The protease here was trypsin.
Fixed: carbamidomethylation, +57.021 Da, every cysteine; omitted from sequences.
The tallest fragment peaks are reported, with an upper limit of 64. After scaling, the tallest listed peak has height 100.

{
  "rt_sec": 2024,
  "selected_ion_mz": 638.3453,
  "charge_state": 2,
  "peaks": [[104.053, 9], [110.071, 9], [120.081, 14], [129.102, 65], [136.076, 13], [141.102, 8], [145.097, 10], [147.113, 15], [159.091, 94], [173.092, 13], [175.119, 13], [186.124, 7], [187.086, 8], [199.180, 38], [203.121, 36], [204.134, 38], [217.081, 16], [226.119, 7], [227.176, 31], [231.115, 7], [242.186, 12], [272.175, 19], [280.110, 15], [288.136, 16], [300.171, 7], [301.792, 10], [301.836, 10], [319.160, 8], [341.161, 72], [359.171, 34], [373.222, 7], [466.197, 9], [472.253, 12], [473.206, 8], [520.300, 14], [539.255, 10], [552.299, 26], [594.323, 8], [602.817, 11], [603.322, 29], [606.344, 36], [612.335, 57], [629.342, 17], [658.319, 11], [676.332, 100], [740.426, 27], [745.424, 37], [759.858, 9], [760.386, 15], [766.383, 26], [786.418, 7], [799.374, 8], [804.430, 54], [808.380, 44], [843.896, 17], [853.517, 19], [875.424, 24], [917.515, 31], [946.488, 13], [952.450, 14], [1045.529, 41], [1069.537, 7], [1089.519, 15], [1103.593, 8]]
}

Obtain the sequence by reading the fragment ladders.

The precursor is at m/z 638.3453, its charge is 2+, and its neutral mass is 1274.676 Da.

y series, C-terminal residue first, counted from water plus a proton (19.018):
y1 147.113: +128.095 = K
y2 204.134: +57.021 = G
y3 319.160: +115.026 = D
y4 466.197: +147.037 = M(+15.99)
y6 676.332: +210.135 = a gap (could be L/I + P, in either order)
y7 804.430: +128.098 = K
y8 917.515: +113.085 = L/I
y9 1103.593: +186.078 = W
Between the last y ion and the whole peptide (MH+): 172.09 = a gap (could be A + T, in either order)

Stepping through the b ions from the N-terminus, beginning from a proton (1.007):
b2 173.092: +172.085 = a gap (could be A + T, in either order)
b3 359.171: +186.079 = W
b4 472.253: +113.082 = L/I

That gives {172.085}WLK{210.135}M(ox)DGK; these steps do not settle the rest. Any L could be I.

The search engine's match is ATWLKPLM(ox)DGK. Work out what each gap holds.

172.085 Da is AT, whose residues add up to 172.085.
210.135 Da is PL, whose residues add up to 210.137.
The peptide's calculated mass is 1274.669 Da.

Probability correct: 0.99
Ion assignments: 676.332 = y6, 159.091 = immonium W, 341.161 = b3-H2O, 129.102 = y1-H2O, 612.335 = y6-CH4SO, 804.430 = y7, 204.134 = y2, 606.344 = precursor-CH4SO++, 359.171 = b3, 917.515 = y8, 740.426 = y7-CH4SO, 552.299 = y9++, 853.517 = y8-CH4SO, 272.175 = internal-WL-CO, 629.342 = precursor-H2O++, 288.136 = internal-TW, 147.113 = y1, 520.300 = y9-CH4SO++, 173.092 = b2, 472.253 = b4, 242.186 = internal-LK, 602.817 = y10++, 658.319 = y6-H2O, 145.097 = a2, 466.197 = y4, 104.053 = immonium M, 1103.593 = y9, 319.160 = y3, 473.206 = internal-PLM(ox)D, 186.124 = y2-H2O, 300.171 = internal-WL, 786.418 = y7-H2O